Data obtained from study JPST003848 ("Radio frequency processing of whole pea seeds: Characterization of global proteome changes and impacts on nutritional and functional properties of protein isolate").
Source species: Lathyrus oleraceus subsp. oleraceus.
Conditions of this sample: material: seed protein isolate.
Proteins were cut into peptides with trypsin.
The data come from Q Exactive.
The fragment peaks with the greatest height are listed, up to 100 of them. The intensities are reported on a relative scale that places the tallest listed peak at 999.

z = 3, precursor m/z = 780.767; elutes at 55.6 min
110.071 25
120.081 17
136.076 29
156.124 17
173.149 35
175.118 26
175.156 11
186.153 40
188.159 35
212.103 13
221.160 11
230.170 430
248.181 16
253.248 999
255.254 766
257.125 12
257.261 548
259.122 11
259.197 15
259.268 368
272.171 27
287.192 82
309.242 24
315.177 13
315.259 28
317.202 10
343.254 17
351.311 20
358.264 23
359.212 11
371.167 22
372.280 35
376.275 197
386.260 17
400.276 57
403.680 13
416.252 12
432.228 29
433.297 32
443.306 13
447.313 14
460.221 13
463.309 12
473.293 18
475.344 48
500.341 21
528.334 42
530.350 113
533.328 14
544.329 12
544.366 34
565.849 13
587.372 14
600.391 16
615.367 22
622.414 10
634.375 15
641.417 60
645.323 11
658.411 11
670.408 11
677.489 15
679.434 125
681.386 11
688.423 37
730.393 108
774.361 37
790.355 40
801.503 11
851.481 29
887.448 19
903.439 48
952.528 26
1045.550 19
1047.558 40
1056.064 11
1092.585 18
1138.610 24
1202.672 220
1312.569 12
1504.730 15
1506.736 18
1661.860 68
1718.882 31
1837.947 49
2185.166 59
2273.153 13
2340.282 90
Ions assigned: 376.28 (y1+ +K[+229.1629]); 475.34 (y2+ +V); 622.41 (y3+ +F); 679.43 (y4+ +G); 851.48 (y6+ +GD); 952.53 (y7+ +T); 1138.61 (y8+ +W); 287.19 (b1+ +[+229.1629]-G); 400.28 (b2+ +L); 528.33 (b3+ +Q); 615.37 (b4+ +S); 730.39 (b5+ +D); 544.33 (b6++ +K[+229.1629]); 1202.67 (b7+ +D); 1661.86 (b11+); 1718.88 (b12+ +G); 358.26 (y1-H2O+); 259.20 (a1+); 372.28 (a2+); 500.34 (a3+); 587.37 (a4+); 2340.28 (prec+); 120.08 (imm F); 230.17 (cleaved tag)
Candidate: [+229.1629]-GLQSDK[+229.1629]DWTGDGFVK[+229.1629] (high, 99%)
Mods: a TMT 6/10/11-plex tag on the N-terminus, a TMT 6/10/11-plex tag on K6 and a TMT 6/10/11-plex tag on K15
Monoisotopic mass: 2339.2730 Da
Bond coverage: 13 of 14
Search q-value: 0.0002
Protein: dihydropyrimidine dehydrogenase (NADP(+)) (KIW84_010769, A0A9D4YPW3)
Protein positions: 403-417
Taxon: Pisum sativum
Order not shown by the fragments: G10-D11